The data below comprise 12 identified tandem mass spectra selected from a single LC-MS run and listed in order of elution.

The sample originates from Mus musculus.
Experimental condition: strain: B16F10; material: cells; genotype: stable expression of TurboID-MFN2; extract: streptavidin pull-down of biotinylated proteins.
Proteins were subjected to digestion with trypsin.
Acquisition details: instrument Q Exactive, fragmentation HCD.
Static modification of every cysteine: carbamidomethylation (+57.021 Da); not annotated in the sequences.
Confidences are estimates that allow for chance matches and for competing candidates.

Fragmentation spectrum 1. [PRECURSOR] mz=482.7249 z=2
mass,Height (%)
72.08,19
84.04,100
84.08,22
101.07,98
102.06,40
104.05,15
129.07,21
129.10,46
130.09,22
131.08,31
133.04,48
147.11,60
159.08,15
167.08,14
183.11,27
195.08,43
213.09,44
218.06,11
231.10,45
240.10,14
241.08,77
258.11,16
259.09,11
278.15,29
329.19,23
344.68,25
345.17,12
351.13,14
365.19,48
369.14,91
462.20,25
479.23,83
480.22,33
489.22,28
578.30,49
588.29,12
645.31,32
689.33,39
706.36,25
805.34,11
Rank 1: EEQVNSMK
Confidence: near certain
Mods: none
Fragment assignments: 84.04 (immonium E-H2O); 101.07 (immonium Q); 369.14 (b3-H2O); 479.23 (y4); 241.08 (b2-H2O); 147.11 (y1); 578.30 (y5); 365.19 (y3); 129.10 (y1-H2O); 231.10 (a2); 102.06 (a1); 689.33 (y6-NH3); 278.15 (y2); 706.36 (y6); 462.20 (y4-NH3); 344.68 (y6-H2O++); 130.09 (y1-NH3); 84.08 (immonium K-NH3); 72.08 (immonium V); 258.11 (int. EQ); 104.05 (immonium M); 240.10 (int. EQ-H2O); 259.09 (b2)

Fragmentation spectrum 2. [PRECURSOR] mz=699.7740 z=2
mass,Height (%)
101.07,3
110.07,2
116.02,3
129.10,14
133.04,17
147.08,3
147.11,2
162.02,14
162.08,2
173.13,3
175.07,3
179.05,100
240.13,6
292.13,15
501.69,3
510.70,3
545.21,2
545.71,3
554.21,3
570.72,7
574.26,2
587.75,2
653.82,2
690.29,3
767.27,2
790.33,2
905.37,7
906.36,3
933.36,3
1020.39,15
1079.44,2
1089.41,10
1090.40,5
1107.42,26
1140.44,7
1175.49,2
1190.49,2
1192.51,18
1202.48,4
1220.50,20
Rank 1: SSQDRSEDDSLC
Confidence: near certain
Mods: only the fixed ones
Fragment assignments: 179.05 (y1); 1107.42 (b10); 1220.50 (b11); 1192.51 (a11); 133.04 (immonium C(cam)); 1020.39 (b9); 292.13 (y2); 1089.41 (b10-H2O); 1090.40 (b10-NH3); 554.21 (b10++); 510.70 (b9++); 101.07 (immonium Q); 175.07 (b2); 501.69 (b9-H2O++); 147.08 (a2); 790.33 (b7); 574.26 (b5); 545.21 (b10-H2O++)

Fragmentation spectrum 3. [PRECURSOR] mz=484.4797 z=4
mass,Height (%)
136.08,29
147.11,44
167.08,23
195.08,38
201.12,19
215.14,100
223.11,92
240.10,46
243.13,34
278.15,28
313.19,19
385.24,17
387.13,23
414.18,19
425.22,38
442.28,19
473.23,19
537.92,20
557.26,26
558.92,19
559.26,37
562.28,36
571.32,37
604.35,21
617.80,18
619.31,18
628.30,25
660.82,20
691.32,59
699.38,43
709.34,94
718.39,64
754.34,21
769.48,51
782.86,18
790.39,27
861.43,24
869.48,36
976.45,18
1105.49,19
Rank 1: LEQM[+15.9949]PSKEDAVEHFMK
Confidence: near certain
Mods: oxidation on M4
Fragment assignments: 215.14 (a2); 709.34 (y12++); 691.32 (y5); 147.11 (y1); 425.22 (y3); 562.28 (y4); 243.13 (b2); 278.15 (y2); 790.39 (y6); 557.26 (int. PSKED); 628.30 (int. PSKEDA); 861.43 (y7); 660.82 (y11++); 313.19 (int. PSK); 414.18 (int. EHF); 473.23 (y12+++); 1105.49 (y9); 976.45 (y8); 782.86 (y13++)

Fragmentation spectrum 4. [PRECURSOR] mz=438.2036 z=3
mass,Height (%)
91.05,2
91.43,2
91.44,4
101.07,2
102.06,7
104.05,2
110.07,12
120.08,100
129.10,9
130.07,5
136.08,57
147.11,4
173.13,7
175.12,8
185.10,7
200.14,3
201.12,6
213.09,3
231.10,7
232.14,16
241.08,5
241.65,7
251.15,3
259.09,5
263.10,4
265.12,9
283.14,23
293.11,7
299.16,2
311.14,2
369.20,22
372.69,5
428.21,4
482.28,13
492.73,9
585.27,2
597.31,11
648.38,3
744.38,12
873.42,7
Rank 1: FYEEFDIHGR
Confidence: near certain
Mods: none
Fragment assignments: 120.08 (immonium F); 136.08 (immonium Y); 283.14 (a2); 369.20 (y3); 232.14 (y2); 482.28 (y4); 744.38 (y6); 110.07 (immonium H); 597.31 (y5); 265.12 (int. YE-CO); 492.73 (y8-H2O++); 175.12 (y1); 241.65 (y4++); 102.06 (immonium E); 185.10 (y3++); 231.10 (int. EE-CO); 293.11 (int. YE); 873.42 (y7); 372.69 (y6++); 259.09 (int. EE); 241.08 (int. EE-H2O); 428.21 (y7-H2O++); 263.10 (int. FD); 251.15 (int. IH); 299.16 (y5++); 311.14 (b2)

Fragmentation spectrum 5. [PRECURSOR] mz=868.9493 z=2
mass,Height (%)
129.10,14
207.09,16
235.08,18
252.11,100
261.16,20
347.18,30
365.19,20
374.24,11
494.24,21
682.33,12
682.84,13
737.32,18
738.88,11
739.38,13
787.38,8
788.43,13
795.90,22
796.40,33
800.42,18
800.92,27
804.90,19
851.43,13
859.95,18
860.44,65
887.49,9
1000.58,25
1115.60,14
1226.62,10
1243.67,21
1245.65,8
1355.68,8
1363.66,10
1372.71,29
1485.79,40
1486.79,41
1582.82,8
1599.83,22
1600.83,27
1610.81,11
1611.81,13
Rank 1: HNLEQDLVREELNK
Confidence: near certain
Mods: none
Fragment assignments: 252.11 (b2); 860.44 (parent-NH3++); 1486.79 (y12 isotope); 1485.79 (y12); 796.40 (b13++ isotope); 347.18 (b3-H2O); 1372.71 (y11); 800.92 (y13++ isotope); 1600.83 (y13 isotope); 1000.58 (y8); 795.90 (b13++); 1599.83 (y13); 494.24 (b4); 1243.67 (y10); 365.19 (b3); 261.16 (y2); 235.08 (b2-NH3); 737.32 (b6); 859.95 (parent-H2O++); 800.42 (y13++); 129.10 (y1-H2O); 1115.60 (y9); 788.43 (y6); 682.84 (b11++ isotope); 739.38 (b12++ isotope); 682.33 (b11++); 738.88 (b12++); 374.24 (y3); 1363.66 (b11); 887.49 (y7); 1355.68 (y11-NH3); 787.38 (b13-NH3++)

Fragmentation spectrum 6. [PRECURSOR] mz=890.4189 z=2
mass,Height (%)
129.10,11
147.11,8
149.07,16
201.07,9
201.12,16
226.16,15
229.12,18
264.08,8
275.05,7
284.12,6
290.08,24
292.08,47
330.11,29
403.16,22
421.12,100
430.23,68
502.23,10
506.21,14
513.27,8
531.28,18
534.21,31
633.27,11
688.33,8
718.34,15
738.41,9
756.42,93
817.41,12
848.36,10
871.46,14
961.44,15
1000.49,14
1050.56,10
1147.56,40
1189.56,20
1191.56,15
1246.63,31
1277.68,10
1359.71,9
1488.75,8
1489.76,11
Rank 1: MCEIVFEDPKTPGEK
Confidence: near certain
Mods: only the fixed ones
Fragment assignments: 421.12 (b3); 756.42 (y7); 430.23 (y4); 292.08 (b2); 1147.56 (y10); 1246.63 (y11); 534.21 (b4); 290.08 (int. CE); 403.16 (int. CEI); 531.28 (y5); 226.16 (int. PK); 1000.49 (y9); 506.21 (a4); 633.27 (b5); 129.10 (y1-H2O); 1489.76 (y13 isotope); 502.23 (int. CEIV); 738.41 (y7-H2O); 1359.71 (y12); 147.11 (y1); 513.27 (y5-H2O); 1488.75 (y13); 264.08 (a2); 284.12 (int. PGE)

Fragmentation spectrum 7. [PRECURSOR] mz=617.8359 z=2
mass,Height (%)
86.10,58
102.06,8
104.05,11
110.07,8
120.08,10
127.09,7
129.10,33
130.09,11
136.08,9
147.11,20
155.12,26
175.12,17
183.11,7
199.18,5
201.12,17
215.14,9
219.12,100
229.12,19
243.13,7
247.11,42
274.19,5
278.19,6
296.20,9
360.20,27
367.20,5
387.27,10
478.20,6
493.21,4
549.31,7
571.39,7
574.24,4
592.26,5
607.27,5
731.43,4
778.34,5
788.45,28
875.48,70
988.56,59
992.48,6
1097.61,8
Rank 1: M[+15.9949]VLSGCAIIVR
Confidence: near certain
Mods: oxidation on M1
Fragment assignments: 219.12 (a2); 875.48 (y8); 988.56 (y9); 86.10 (immonium L/I); 247.11 (b2); 788.45 (y7); 360.20 (b3); 201.12 (int. LS); 175.12 (y1); 104.05 (immonium M); 387.27 (y3); 296.20 (b3-CH4SO); 183.11 (b2-CH4SO); 571.39 (y5); 274.19 (y2)

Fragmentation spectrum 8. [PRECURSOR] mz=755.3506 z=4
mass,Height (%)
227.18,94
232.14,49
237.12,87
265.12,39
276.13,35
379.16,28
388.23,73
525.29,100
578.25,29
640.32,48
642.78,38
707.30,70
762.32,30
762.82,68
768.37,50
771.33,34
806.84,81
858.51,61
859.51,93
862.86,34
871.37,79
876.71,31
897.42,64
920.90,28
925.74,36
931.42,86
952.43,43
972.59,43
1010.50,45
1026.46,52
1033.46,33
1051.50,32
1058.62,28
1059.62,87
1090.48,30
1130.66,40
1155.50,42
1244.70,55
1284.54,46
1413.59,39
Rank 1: LLFQEAHNGPAVEAQEEEEEQDHGVGR
Confidence: near certain
Mods: none
Fragment assignments: 525.29 (y5); 227.18 (b2); 931.42 (y25+++); 806.84 (y14++); 871.37 (y15++); 388.23 (y4); 707.30 (y12++); 762.82 (y13-NH3++); 897.42 (y8); 1026.46 (y9); 768.37 (y7); 232.14 (y2); 640.32 (y6); 1284.54 (y11); 1010.50 (b9); 1155.50 (y10); 1413.59 (y12); 642.78 (y11++); 276.13 (int. FQ); 862.86 (y15-NH3++); 771.33 (y13++); 1033.46 (y19++); 1090.48 (y20++); 762.32 (y13-H2O++); 578.25 (y10++); 920.90 (y16++)

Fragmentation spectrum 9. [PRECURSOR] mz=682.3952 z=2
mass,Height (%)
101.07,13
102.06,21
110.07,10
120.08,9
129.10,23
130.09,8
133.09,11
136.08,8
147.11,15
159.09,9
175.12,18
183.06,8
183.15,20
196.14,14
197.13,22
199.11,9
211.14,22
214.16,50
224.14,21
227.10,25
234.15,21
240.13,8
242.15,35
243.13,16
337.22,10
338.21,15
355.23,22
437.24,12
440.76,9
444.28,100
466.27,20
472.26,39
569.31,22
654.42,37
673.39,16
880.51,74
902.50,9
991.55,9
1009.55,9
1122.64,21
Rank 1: QLLEPEPIPLSK
Confidence: near certain
Mods: none
Fragment assignments: 444.28 (y4); 880.51 (y8); 214.16 (a2); 654.42 (y6); 242.15 (b2); 227.10 (int. EP); 129.10 (y1-H2O); 211.14 (int. PI); 355.23 (b3); 234.15 (y2); 224.14 (b2-H2O); 102.06 (immonium E); 1122.64 (y10); 466.27 (b4-H2O); 183.15 (int. PI-CO); 243.13 (int. LE); 673.39 (parent-H2O++); 147.11 (y1); 338.21 (b3-NH3); 101.07 (a1); 437.24 (int. PEPI); 337.22 (b3-H2O); 1009.55 (y9); 440.76 (y8++); 199.11 (int. EP-CO); 991.55 (y9-H2O); 902.50 (b8-H2O); 130.09 (y1-NH3)

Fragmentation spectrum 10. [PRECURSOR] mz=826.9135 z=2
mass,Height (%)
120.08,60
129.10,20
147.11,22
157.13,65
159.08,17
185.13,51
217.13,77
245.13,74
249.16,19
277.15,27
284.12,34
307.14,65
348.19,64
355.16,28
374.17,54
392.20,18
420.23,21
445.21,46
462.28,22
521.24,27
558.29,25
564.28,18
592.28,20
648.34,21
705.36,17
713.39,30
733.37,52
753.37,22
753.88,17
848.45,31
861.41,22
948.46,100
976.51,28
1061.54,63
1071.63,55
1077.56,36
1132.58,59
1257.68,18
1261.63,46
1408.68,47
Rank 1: FPFEALSQGQQLCK
Confidence: very likely
Mods: only the fixed ones
Fragment assignments: 948.46 (y8); 217.13 (a2); 245.13 (b2); 157.13 (int. AL-CO); 307.14 (y2); 1061.54 (y9); 120.08 (immonium F); 1132.58 (y10); 374.17 (int. PFE); 733.37 (y6); 185.13 (int. AL); 1408.68 (y12); 1261.63 (y11); 445.21 (int. PFEA); 521.24 (b4); 558.29 (int. PFEAL); 753.37 (y13++); 147.11 (y1); 861.41 (y7); 420.23 (y3); 592.28 (b5); 129.10 (y1-H2O); 564.28 (a5); 392.20 (b3); 705.36 (b6)

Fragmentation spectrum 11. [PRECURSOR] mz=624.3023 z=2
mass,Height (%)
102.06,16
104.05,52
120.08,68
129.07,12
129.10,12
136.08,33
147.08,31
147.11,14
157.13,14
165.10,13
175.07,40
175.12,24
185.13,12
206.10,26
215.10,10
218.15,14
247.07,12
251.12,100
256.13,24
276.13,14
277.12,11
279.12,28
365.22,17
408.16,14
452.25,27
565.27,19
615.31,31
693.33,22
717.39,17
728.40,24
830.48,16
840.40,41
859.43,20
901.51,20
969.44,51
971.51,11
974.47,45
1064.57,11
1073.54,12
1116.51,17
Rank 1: SSVDMLYSFAK
Confidence: near certain
Mods: none
Fragment assignments: 120.08 (immonium F); 104.05 (immonium M); 974.47 (y8); 175.07 (b2); 136.08 (immonium Y); 615.31 (y5); 147.08 (a2); 452.25 (y4); 728.40 (y6); 256.13 (b3-H2O); 859.43 (y7); 365.22 (y3); 147.11 (y1); 218.15 (y2); 1073.54 (y9); 129.10 (y1-H2O); 247.07 (int. DM); 215.10 (int. VD)
Probable second peptide in the scan: MFEFQNFER [z=2] - 175.12 (y1); 279.12 (b2); 408.16 (b3); 565.27 (y4); 693.33 (y5); 840.40 (y6); 969.44 (y7); 1116.51 (y8)

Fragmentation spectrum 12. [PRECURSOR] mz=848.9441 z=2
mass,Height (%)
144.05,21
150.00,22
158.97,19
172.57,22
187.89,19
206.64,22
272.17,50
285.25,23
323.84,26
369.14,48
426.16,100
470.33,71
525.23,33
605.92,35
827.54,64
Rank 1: [-17.0265]-QEQGVESEPLFPILK
Confidence: very likely
Mods: cyclisation to pyroglutamate on the N-terminus
Fragment assignments: 426.16 (b4); 470.33 (y4); 827.54 (y7); 369.14 (b3); 525.23 (b5)